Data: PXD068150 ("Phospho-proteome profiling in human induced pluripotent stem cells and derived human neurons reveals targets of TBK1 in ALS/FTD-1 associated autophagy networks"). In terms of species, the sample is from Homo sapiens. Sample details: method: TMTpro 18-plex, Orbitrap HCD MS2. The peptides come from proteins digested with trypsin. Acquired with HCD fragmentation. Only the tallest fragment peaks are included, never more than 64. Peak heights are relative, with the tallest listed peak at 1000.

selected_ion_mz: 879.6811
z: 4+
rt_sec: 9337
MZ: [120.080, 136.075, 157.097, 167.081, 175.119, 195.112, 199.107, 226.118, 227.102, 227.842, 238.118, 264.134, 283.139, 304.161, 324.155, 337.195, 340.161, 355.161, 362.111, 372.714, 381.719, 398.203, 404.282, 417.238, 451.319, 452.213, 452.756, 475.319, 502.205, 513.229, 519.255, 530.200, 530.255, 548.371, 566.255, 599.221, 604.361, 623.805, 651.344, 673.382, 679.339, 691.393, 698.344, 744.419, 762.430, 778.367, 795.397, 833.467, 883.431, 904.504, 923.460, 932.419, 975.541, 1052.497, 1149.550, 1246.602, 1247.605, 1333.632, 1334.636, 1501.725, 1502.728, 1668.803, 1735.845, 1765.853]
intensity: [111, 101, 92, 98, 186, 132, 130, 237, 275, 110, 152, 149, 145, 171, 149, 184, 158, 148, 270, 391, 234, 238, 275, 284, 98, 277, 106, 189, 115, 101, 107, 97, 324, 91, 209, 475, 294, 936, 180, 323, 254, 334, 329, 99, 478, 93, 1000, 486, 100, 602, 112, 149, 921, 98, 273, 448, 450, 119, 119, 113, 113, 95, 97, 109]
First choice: [TMTpro]-VAESAAAAPQGGPELPPS[Phospho]PASPPEQPPAPEER (confident)
Modifications: a TMTpro tag on the N-terminus and phosphorylation on S18; Elemental formula: C144[13C]7H237N38[15N]2O54P; Matched intensity: 75%; Bonds covered: 19 of 31; Taxon: Homo sapiens; Precursor neutral mass: 3514.695 Da; Residues whose order the peaks leave open: P9-S18, P19-A20, P27-A28, P29-E30
Explained peaks: y1 175.12, internal PP 195.11, internal PE-CO 199.11, internal PQ 226.12, internal PE 227.10, internal PQG 283.14, y2 304.16, internal PPE 324.16, internal PQGG 340.16, internal PEQ 355.16, internal PPS[Phospho] 362.11, y7²⁺ 398.20, b1 404.28, internal PPEQ 452.21, b2 475.32, y4-NH3 513.23, internal PPS[Phospho]PA 530.20, y4 530.26, internal PQGGPE 566.26, b3 604.36, y11²⁺ 623.81, b4-H2O 673.38, b4 691.39, y6 698.34, b5-H2O 744.42, b5 762.43, y7-NH3 778.37, y7 795.40, b6 833.47, b7 904.50, y8 923.46, b8 975.54, y9 1052.50, y10 1149.55, y11 1246.60, y11 isotope 1247.61, y12 1333.63, y12 isotope 1334.64, y14 1501.73, y14 isotope 1502.73